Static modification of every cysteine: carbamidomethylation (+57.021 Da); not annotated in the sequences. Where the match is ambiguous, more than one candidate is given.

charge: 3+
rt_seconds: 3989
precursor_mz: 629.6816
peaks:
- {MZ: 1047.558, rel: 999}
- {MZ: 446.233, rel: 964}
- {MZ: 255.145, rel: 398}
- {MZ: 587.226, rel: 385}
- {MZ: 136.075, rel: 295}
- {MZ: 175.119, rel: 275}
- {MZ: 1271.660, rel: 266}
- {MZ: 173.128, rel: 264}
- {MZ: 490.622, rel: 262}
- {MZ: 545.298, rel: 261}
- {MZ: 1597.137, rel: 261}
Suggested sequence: KMLDKIELEEIVPSSR - high, 90%
Modified residues: none
Error: +2.5 ppm
Matched intensity: 38%
Bonds covered: 4 of 15
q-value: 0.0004
From protein: ATP-binding cassette domain-containing protein (IGS65_007565, A0AAX1K2G8)
Position in protein: 287-302
Species: Streptococcus mutans
Neutral mass: 1886.023 Da
Residues whose order the peaks leave open: K1-K5, I6-I11, P13-S15
Identified fragments: y1 at 175.12, y4 at 446.23, y5 at 545.30, y11 at 1271.66

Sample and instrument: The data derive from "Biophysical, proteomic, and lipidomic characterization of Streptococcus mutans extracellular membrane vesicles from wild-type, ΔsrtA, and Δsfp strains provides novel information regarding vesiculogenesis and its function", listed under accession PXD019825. In terms of species, the sample is from Streptococcus mutans serotype C. For digestion, trypsin was used. MS/MS acquired on Q Exactive HF.